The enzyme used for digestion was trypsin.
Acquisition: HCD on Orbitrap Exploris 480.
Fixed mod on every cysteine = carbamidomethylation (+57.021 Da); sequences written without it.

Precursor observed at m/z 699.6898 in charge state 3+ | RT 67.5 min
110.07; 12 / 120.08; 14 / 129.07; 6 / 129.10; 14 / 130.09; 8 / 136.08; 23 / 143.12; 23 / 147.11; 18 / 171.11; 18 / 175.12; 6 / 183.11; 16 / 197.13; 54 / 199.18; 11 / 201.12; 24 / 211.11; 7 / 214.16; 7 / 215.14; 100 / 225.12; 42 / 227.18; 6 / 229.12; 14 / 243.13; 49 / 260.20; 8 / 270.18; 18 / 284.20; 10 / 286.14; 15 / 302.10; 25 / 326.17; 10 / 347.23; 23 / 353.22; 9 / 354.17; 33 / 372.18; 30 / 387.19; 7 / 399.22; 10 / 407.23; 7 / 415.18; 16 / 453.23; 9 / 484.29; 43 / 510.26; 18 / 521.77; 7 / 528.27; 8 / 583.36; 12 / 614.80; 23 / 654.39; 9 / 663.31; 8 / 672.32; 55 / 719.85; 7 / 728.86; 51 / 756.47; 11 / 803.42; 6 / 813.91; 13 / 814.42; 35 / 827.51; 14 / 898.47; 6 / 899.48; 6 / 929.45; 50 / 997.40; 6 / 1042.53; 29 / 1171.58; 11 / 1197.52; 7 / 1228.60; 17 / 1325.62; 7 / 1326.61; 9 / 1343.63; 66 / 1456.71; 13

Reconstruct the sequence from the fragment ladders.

In neutral form, the 3+ precursor at m/z 699.6898 has a mass of 2096.048 Da.

y ladder, starting at 19.018 for water plus a proton, read from the C-terminus:
y1 147.11: +128.09 = K
y2 260.20: +113.09 = L/I
y3 347.23: +87.03 = S
y4 484.29: +137.06 = H
y5 583.36: +99.07 = V
y6 654.39: +71.03 = A
y7 814.42: +160.03 = C(+57.02)
y8 929.45: +115.03 = D
y9 1042.53: +113.08 = L/I
y10 1171.58: +129.05 = E
y11 1228.60: +57.02 = G
y12 1343.63: +115.03 = tentatively D
y13 1456.71: +113.08 = L/I
From the final y ion to the whole peptide (MH+): 640.34 = a gap, left open

From the N-terminus, the b series, with one proton (1.007) as its origin:
b2 243.13: +242.12 = a mass that would fit E + L/I, or K + N
b3 372.18: +129.05 = E
b(n) 528.27: +156.09 = a mass that would fit R, or G + V

Joining the ladders at b 528.27 and y 1456.71: 113.08 = L/I

The steps fix {242.12}E{156.09}LL{115.03}GELDCAVHSLK, where a mass stands for residues that they leave open. Mass does not tell L from I, so L stands for either.

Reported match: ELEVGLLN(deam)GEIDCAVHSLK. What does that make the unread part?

The gap of 242.12 is EL, calculated 242.127.
The gap of 156.09 is VG, calculated 156.090.
The gap of 115.03 is N(deam), calculated 115.027.
Whole peptide: calculated 2096.046 Da, measured 2096.048.

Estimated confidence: 99%
Peak annotations: 110.07 -> immonium H; 129.10 -> y1-H2O; 130.09 -> y1-NH3; 143.12 -> int(GL-CO); 147.11 -> y1; 171.11 -> int(GL); 183.11 -> int(SL-H2O); 199.18 -> int(LL-CO); 201.12 -> int(SL); 211.11 -> int(EV-H2O); 215.14 -> a2; 225.12 -> b2-H2O; 227.18 -> int(LL); 229.12 -> int(EV); 243.13 -> b2; 260.20 -> y2; 270.18 -> int(VGL); 284.20 -> int(GLL); 286.14 -> int(EVG); 302.10 -> int(N(deam)GE); 347.23 -> y3; 354.17 -> b3-H2O; 372.18 -> b3; 399.22 -> int(LEVG); 415.18 -> int(LN(deam)GE); 453.23 -> b4-H2O; 484.29 -> y4; 510.26 -> b5-H2O; 521.77 -> y9^2+; 528.27 -> b5; 583.36 -> y5; 614.80 -> y11^2+; 654.39 -> y6; 663.31 -> y12-H2O^2+; 672.32 -> y12^2+; 719.85 -> y13-H2O^2+; 728.86 -> y13^2+; 813.91 -> y15^2+; 814.42 -> y7; 929.45 -> y8; 1042.53 -> y9; 1171.58 -> y10; 1228.60 -> y11; 1325.62 -> y12-H2O; 1326.61 -> y12-H2O iso1; 1343.63 -> y12; 1456.71 -> y13